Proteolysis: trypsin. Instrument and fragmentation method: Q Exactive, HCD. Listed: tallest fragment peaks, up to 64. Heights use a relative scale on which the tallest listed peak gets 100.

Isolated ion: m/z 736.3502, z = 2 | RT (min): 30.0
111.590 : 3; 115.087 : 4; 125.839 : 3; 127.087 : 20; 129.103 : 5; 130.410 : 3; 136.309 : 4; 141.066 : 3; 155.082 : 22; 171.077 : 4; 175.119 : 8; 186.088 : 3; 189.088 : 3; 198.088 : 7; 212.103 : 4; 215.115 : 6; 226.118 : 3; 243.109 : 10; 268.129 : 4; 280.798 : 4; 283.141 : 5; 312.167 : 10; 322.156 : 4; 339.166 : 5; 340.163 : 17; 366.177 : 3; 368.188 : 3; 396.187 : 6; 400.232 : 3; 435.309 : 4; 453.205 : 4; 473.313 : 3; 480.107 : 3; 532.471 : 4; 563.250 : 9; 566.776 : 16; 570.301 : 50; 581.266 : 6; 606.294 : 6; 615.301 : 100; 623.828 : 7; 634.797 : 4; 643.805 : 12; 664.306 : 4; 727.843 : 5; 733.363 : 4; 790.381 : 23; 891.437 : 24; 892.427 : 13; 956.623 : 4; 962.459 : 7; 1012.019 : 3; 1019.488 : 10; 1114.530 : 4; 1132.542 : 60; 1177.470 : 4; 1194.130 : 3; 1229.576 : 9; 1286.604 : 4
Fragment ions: nothing assigned
Peptide call: unidentified
Observed mass: 1470.686 Da